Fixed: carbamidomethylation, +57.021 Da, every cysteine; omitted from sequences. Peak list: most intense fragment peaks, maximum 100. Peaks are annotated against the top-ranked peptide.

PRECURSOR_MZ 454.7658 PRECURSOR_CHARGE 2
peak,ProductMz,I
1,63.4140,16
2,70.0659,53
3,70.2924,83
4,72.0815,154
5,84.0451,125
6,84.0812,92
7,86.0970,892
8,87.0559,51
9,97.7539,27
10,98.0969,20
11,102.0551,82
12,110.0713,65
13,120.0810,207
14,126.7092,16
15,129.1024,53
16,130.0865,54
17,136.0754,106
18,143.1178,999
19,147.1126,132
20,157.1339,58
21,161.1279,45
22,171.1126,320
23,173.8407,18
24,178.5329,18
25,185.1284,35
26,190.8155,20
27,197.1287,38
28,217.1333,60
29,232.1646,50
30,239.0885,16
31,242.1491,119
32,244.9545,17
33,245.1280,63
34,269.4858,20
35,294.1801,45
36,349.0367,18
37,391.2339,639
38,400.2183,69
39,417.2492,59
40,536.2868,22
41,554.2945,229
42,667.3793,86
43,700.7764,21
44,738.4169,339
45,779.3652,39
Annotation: immonium P = 70.07, immonium K-NH3 = 84.08, immonium L/I = 86.10, immonium F = 120.08, y(1)-H2O = 129.10, y(1)-NH3 = 130.09, immonium Y = 136.08, a(2) = 143.12, y(1) = 147.11, int. LA-CO = 157.13, b(2) = 171.11, int. LA = 185.13, int. PF-CO = 217.13, b(3) = 242.15, int. PF = 245.13, y(2) = 294.18, y(3) = 391.23, y(4)-H2O = 536.29, y(4) = 554.29, y(5) = 667.38, y(6) = 738.42
Candidates, best first:
1. GLALYPFK 99%
Modified residues: none | Calculated monoisotopic mass: 907.5167 Da | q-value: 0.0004 | Residues the ladder does not order: G1-L2

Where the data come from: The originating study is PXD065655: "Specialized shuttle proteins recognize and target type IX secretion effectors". Biological source: Flavobacterium johnsoniae. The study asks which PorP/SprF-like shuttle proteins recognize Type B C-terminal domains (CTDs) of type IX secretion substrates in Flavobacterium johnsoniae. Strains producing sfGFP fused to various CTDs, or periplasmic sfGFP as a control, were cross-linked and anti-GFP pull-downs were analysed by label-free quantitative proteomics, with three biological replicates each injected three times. Sample details: strain: CJ1827 (streptomycin-resistant derivative of ATCC 17061); material: cell lysate; medium: Casitone Yeast Extract (CYE); extract: anti-GFP co-immunoprecipitation after DSSO cross-linking. Proteolysis: trypsin. The instrument was Q Exactive Plus. Processing: isotope clusters collapsed and converted to charge 1; other peaks left as measured.